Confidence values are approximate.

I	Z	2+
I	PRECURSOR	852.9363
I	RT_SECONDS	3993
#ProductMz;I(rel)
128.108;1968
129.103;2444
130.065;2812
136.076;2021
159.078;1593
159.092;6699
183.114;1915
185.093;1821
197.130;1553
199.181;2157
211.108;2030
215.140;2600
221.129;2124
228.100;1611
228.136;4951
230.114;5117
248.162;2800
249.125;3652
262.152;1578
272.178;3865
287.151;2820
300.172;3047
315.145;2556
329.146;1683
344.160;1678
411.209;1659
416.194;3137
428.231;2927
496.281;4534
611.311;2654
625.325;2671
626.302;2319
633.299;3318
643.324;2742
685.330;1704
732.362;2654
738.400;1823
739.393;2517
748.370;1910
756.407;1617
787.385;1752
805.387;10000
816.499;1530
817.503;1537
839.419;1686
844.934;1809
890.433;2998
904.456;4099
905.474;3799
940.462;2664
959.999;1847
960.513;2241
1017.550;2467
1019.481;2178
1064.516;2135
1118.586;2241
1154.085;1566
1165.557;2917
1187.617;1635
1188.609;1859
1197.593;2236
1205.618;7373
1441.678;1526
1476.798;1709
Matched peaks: {"248.162": "y2+", "496.281": "y4+", "611.311": "y5+", "748.370": "y6+", "805.387": "y7+", "904.456": "y8+", "1017.550": "y9+", "1118.586": "y10+", "1205.618": "y11+", "129.103": "y1-H2O+", "787.385": "y7-H2O+", "1187.617": "y11-H2O+", "1188.609": "y11-NH3+", "159.092": "imm. W"}
First choice: NAWKSTLVGHDTFTK
Estimated probability: 99%
Next best: none
Bonds covered: 9 of 14
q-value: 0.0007
Measured neutral mass: 1703.858 Da
Peptide ends: one end was not made by the enzyme
Order taken from the database: N1-K4, T12-F13, T14-K15

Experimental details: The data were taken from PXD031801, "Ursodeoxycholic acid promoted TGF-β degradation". The biological source of the sample is Mus musculus. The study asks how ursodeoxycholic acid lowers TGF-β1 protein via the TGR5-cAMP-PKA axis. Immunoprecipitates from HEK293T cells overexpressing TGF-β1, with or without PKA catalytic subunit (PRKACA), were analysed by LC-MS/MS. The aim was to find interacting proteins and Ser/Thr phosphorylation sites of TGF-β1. The sample: strain: HEK293T; material: immunoprecipitate from cells. Proteins were proteolysed with trypsin. MS instrument: Orbitrap Fusion Lumos | fragmentation: HCD.